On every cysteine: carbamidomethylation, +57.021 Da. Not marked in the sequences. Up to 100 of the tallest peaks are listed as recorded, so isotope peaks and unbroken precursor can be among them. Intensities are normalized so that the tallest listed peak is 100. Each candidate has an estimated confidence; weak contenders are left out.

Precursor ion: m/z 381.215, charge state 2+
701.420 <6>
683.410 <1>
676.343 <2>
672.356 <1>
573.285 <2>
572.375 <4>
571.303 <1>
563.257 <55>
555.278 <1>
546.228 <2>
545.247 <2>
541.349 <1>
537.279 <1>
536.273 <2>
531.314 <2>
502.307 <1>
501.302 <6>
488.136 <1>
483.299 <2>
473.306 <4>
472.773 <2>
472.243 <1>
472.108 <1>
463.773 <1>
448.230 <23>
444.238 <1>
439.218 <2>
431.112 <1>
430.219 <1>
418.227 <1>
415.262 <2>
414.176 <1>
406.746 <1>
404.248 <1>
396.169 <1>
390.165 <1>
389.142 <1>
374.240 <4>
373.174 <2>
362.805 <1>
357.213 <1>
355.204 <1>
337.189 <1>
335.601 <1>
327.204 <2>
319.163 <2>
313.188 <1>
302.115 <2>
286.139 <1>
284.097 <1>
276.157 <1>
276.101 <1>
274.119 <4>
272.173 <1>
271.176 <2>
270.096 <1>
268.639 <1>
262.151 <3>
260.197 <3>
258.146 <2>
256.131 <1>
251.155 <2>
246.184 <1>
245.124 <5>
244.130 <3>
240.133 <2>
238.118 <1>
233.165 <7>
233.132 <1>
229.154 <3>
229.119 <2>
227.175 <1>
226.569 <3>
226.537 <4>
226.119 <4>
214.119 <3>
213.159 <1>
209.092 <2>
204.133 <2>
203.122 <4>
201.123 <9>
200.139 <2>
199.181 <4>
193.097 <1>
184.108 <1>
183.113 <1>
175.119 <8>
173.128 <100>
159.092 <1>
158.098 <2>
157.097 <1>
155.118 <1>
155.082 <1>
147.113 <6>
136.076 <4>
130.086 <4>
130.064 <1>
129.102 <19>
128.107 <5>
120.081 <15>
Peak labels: y1+ +K (147.11), y2+ +G (204.13), y3+ +D (319.16), y4+ +V (418.23), y5+ +L (531.31), y1-H2O+ (129.10), y1-NH3+ (130.09), a2+ (203.12)
Sequence: MVLVDGK
Estimated probability: 90%
Competing matches: none found
Molecular formula: C33H60N8O10S
Cleavages seen: 5 of 6
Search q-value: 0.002
Protein match: Single-stranded DNA-binding protein (CBS1_09295, A0AAE6CEF3)
Protein's organism: Fervidobacterium changbaicum
Measured neutral mass: 760.415 Da

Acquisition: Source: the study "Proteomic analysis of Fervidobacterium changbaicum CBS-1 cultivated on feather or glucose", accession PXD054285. The biological source of the sample is Fervidobacterium changbaicum. Experimental condition: strain: CBS-1; genome: CP026721. Enzymatic digestion was performed using trypsin. Which instrument? Orbitrap Exploris 480.